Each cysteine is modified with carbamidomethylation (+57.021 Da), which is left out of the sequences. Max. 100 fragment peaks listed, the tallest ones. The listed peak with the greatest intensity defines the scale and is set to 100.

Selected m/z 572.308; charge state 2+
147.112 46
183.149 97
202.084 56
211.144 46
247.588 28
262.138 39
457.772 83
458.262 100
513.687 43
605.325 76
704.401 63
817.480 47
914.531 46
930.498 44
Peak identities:
y1	147.112
y2	262.138
y4	458.262
y5	605.325
y6	704.401
y7	817.480
y8	914.531
y8(2+)	457.772
a2	202.084
internal PL-CO	183.149
internal PL	211.144
Assignment: NDPLVFPVDK (prob. 0.99)
Chemical formula: C53H82N12O16
Theoretical neutral mass: 1142.5972 Da
Cleavages seen: 7 of 9
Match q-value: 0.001
Organism: Ramazzottius varieornatus
Neutral mass: 1142.601 Da

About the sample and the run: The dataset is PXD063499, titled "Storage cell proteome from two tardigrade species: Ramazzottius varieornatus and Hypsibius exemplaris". Species in the dataset: Ramazzottius varieornatus and Hypsibius exemplaris. The proteins had been digested by trypsin. MS2 spectra: HCD, acquired on Orbitrap Exploris 480.